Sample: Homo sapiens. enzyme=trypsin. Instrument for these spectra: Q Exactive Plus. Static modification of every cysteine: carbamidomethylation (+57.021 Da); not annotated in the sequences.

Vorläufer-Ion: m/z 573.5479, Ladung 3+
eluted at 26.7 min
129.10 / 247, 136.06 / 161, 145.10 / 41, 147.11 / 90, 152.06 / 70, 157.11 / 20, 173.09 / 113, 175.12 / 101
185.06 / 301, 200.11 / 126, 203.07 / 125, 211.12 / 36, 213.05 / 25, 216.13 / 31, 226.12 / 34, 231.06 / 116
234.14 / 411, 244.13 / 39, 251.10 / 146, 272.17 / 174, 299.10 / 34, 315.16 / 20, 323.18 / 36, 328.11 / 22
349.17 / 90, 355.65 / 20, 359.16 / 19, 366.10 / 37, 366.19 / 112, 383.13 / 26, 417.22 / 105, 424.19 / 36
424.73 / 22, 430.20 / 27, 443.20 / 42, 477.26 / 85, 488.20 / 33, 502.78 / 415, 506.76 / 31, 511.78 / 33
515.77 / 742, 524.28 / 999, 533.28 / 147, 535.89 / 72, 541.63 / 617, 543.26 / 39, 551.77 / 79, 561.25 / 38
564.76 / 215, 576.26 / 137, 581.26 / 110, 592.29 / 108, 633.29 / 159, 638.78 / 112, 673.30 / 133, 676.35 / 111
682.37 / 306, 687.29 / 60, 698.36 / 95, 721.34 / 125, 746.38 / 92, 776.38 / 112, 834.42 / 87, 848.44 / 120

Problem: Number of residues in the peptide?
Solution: 14 residues.

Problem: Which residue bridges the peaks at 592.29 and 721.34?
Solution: The separation is 129.05, consistent with glutamate (E) at residue mass 129.04.

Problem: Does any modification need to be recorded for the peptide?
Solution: Yes. Present: phosphorylation on S5.

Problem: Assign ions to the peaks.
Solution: 147.11 = y1, 234.14 = y2, 349.17 = y3, 477.26 = y4, 592.29 = y5, 721.34 = y6, 834.42 = y7, 231.06 = b2, 129.10 = y1-H2O, 216.13 = y2-H2O, 581.26 = y10-H3PO4++, 638.78 = y11-H3PO4++, 213.05 = b2-H2O, 203.07 = a2

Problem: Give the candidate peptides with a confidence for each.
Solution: DDNDS(ph)EELEDKDSK
Probability correct: 99%